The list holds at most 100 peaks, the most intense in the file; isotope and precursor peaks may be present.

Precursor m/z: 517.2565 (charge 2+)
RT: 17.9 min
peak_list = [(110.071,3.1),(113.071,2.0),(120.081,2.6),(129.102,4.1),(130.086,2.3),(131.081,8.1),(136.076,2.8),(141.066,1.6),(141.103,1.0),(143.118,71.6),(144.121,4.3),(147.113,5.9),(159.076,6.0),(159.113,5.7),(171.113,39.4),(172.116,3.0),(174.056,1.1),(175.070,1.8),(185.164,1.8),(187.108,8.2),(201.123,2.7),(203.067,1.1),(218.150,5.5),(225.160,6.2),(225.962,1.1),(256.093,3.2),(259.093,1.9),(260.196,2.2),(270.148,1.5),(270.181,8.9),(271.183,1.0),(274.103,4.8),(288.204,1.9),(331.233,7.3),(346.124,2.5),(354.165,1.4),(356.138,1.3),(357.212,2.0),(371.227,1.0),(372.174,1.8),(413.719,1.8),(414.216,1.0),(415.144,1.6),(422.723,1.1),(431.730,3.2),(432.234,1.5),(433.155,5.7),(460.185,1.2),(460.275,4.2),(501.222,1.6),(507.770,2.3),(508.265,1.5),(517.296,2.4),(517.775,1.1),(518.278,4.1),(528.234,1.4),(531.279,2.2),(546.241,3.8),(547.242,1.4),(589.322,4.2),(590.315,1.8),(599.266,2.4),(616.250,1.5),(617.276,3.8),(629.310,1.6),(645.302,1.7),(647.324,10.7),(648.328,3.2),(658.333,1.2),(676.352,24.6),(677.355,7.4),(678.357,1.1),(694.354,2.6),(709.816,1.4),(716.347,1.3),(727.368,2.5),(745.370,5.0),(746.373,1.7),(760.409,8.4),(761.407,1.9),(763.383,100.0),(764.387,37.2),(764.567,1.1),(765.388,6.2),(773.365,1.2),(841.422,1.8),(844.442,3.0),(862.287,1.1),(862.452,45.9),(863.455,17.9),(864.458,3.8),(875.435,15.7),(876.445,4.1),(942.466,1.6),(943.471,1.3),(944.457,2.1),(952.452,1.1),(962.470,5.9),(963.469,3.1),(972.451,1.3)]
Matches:
1) ASDLEEELK: 99%
Mods: none
Elemental formula: C43H72N10O19
Precursor mass error: +0.9 ppm
Intensity explained: 15%
Cleavages seen: 6 of 8
Observed mass: 1032.498 Da
Residues whose order the peaks leave open: none
Fragment ions: 875.44 [y7], 647.32 [y5], 760.41 [y6], 131.08 [a2], 159.08 [b2], 962.47 [y8], 147.11 [y1], 274.10 [b3], 876.45 [y7 isotope], 129.10 [y1-H2O], 256.09 [b3-H2O], 648.33 [y5 isotope], 963.47 [y8 isotope], 130.09 [y1-NH3], 260.20 [y2], 944.46 [y8-H2O], 761.41 [y6 isotope], 629.31 [y5-H2O], 141.07 [b2-H2O], 371.23 [y3-H2O]
Likely also present: GLVSSEELAK, 2+, precursor 516.78. Ions: 171.11 [b2], 218.15 [y2], 270.18 [b3], 331.23 [y3], 357.21 [b4], 460.28 [y4], 589.32 [y5], 676.35 [y6], 763.38 [y7], 862.45 [y8]

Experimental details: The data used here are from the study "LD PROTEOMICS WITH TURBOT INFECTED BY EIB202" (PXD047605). Source species: Scophthalmus maximus. The sample: material: liver lipid droplets; time: 48 hours post-injection; treatment: PBS injection (control). Protease: trypsin. MS/MS on Q Exactive HF, fragmentation by HCD.